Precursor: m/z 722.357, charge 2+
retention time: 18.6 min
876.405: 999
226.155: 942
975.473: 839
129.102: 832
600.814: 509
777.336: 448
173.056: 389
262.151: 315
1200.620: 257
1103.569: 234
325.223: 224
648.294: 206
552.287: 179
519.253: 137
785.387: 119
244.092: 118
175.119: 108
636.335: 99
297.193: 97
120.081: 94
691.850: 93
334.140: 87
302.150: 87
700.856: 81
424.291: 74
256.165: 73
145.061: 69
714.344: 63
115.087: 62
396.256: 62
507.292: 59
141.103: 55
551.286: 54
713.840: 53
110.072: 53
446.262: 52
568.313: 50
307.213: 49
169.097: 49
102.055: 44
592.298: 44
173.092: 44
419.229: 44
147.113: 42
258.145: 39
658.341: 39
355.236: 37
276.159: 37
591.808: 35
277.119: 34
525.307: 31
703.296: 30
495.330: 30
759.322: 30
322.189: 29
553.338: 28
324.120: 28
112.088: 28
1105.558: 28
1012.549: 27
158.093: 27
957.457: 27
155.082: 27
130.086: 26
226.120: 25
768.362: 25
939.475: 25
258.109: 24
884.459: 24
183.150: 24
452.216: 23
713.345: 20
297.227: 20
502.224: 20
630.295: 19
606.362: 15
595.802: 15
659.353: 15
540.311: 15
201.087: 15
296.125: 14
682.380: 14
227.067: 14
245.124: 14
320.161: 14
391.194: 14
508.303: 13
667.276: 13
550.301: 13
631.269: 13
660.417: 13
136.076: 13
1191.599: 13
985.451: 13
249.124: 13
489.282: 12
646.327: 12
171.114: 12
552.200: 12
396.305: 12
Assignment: [+43.0058]-EAPKVVEEQESR (99%)
Calculated monoisotopic mass: 1442.7001 Da
Explained intensity: 72%
Bonds covered: 11 of 11
Order taken from the database: none
Fragment annotation: 102.055 [imm(E)] | 112.088 [imm(R-NH3)] | 141.103 [internal AP-CO] | 145.061 [a1] | 158.093 [y1-NH3] | 169.097 [internal AP] | 173.056 [b1] | 175.119 [y1] | 226.155 [internal PK] | 244.092 [b2] | 245.124 [y2-NH3] | 258.109 [internal EQ] | 262.151 [y2] | 297.193 [internal APK] | 325.223 [internal PKV] | 391.194 [y3] | 424.291 [internal PKVV] | 452.216 [b4-NH3] | 502.224 [y4-NH3] | 519.253 [y4] | 540.311 [a5] | 550.301 [b5-H2O] | 551.286 [b5-NH3] | 552.287 [y9++] | 553.338 [internal PKVVE] | 568.313 [b5] | 591.808 [y10-H2O++] | 592.298 [y10-NH3++] | 600.814 [y10++] | 631.269 [y5-NH3] | 636.335 [y11++] | 648.294 [y5] | 682.380 [internal PKVVEE] | 713.345 [p-H2O++] | 713.840 [p-NH3++] | 714.344 [p-NH3++ 13C] | 759.322 [y6-H2O] | 777.336 [y6] | 876.405 [y7] | 957.457 [y8-H2O] | 975.473 [y8] | 1103.569 [y9] | 1200.620 [y10]

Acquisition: The material is from Homo sapiens. Conditions of this sample: material: lung tissue; clinical group: adjacent non-tumor lung; method: label-free LC-MS/MS, Q Exactive, basic reversed-phase fractionation; fraction: bRPLC fraction 08. The proteins were cleaved with trypsin. Fragmentation by HCD.